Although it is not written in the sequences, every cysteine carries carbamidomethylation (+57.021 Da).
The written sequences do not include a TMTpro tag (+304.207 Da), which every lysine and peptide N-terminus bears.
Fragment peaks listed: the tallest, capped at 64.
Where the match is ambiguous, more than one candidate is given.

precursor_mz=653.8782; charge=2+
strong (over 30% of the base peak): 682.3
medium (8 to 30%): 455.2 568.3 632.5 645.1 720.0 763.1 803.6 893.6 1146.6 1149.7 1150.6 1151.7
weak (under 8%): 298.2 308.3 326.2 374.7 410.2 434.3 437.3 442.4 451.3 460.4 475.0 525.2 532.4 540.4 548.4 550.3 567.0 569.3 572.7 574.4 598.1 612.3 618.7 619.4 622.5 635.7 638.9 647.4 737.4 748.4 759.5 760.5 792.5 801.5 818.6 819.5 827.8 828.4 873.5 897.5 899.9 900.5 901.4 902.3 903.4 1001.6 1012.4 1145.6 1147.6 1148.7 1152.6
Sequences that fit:
  ENVILQMR [fairly confident, 90%]
PTMs: only the fixed ones; Elemental formula: C50[13C]7H100N14[15N]2O16S; Mass error: +1.5 ppm; Matched intensity: 9%; Cleavages seen: 4 of 7; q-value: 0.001; Protein: Golgin subfamily A member 4 (Golga4, Q5U4E6); Measured neutral mass: 1305.742 Da
Interpreted peaks:
548.4 b2
619.4 a3
645.1 prec-H2O 2+
647.4 b3
759.5 y6
760.5 b4
1001.6 b6

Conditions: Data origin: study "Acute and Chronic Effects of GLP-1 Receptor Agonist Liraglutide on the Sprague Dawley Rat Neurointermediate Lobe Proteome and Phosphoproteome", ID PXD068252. Species of origin: Rattus norvegicus. Sample details: material: neurointermediate lobe of pituitary; strain: Sprague Dawley; fraction: 12. Proteins were subjected to digestion with trypsin. The spectra come from Orbitrap Fusion Lumos, and fragmentation was by CID. MS2 resolution: low (0.5 m/z tolerance).